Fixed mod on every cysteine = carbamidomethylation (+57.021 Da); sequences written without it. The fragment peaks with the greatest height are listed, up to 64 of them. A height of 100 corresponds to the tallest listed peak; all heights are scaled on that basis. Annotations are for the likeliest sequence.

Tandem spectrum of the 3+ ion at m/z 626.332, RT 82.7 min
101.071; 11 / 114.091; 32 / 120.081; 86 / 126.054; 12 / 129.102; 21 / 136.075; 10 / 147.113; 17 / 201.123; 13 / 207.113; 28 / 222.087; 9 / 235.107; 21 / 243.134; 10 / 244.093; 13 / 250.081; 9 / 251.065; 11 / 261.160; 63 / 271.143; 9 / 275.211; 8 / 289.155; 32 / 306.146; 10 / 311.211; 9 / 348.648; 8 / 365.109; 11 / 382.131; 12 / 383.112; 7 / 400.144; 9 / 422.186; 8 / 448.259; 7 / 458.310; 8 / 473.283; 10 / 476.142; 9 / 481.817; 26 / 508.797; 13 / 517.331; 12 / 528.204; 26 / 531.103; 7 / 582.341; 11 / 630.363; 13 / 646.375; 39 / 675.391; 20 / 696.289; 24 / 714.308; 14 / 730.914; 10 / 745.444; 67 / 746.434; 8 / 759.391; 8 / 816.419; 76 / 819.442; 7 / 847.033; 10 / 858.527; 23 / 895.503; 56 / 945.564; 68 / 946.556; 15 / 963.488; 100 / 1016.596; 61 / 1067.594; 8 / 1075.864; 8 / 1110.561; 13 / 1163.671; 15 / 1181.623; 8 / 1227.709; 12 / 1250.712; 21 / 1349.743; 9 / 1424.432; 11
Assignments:
147.113,y1
275.211,y2
517.331,y4
646.375,y5
745.444,y6
858.527,y7
945.564,y8
473.283,y8²⁺
1016.596,y9
508.797,y9²⁺
1163.671,y10
582.341,y10²⁺
1250.712,y11
1349.743,y12
675.391,y12²⁺
400.144,b3
528.204,b4
714.308,b6
129.102,y1-H2O
730.914,y13-NH3²⁺
382.131,b3-H2O
696.289,b6-H2O
201.123,int. SL
207.113,int. SF-CO
235.107,int. SF
243.134,int. EL
244.093,int. DQ
306.146,int. SFA
101.071,immonium Q
120.081,immonium F
Likeliest peptide: (ac)-QNDQVSFASLVEELKK
ID confidence: 99%
Lower-ranked matches: nothing close
Modifications: acetylation on the N-terminus
Share of listed intensity explained: 52%
Cleavages seen: 12 of 15
Protein: Kinectin (KTN1, Q86UP2)
Position in protein: 786-801
Organism: Homo sapiens
Neutral mass: 1875.974 Da

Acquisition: Organism(s): Homo sapiens. Digestion protease: trypsin. Fragmented by HCD.